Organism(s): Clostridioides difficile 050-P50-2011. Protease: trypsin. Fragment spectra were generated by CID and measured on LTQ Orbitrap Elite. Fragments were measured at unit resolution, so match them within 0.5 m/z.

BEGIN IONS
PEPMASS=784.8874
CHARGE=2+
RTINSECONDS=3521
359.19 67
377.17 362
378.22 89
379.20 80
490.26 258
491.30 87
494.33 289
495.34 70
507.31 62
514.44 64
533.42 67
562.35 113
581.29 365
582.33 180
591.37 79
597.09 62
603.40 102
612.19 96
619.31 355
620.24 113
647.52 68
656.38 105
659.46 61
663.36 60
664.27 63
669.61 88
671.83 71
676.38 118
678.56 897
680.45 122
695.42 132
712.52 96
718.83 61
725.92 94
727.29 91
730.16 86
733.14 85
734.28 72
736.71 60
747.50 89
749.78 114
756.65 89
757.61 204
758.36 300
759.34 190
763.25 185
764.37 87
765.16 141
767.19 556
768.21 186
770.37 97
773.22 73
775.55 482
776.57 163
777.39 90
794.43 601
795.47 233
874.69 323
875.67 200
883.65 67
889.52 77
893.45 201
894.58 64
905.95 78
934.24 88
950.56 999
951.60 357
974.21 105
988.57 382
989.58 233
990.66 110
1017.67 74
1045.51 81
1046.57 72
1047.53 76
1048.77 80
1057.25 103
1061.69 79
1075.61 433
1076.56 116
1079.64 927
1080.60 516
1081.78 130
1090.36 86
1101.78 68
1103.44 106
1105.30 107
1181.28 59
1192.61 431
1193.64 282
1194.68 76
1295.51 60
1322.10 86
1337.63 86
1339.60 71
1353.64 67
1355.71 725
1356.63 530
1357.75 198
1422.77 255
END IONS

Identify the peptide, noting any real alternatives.
NVYIEGVNVSDMTK
Assignment confidence: almost certain, 99%

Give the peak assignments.
950.56 y9
1079.64 y10
678.56 y12²⁺
1355.71 y12
794.43 y7
1356.63 y12 13C
1080.60 y10 13C
1075.61 b10
1192.61 y11
988.57 b9
581.29 y5
377.17 b3
951.60 y9 13C
619.31 b5
494.33 y4
1193.64 y11 13C
490.26 b4
1422.77 b13
989.58 b9 13C
795.47 y7 13C
893.45 y8
582.33 y5 13C
680.45 y6
676.38 b6
1076.56 b10 13C
620.24 b5 13C
378.22 b3 13C
747.50 a7
491.30 b4 13C
379.20 y3
1061.69 y10-H2O
591.37 a5
889.52 b8
1047.53 a10
495.34 y4 13C
359.19 b3-H2O
894.58 y8 13C
597.09 y11²⁺
659.46 b6-NH3
663.36 y6-NH3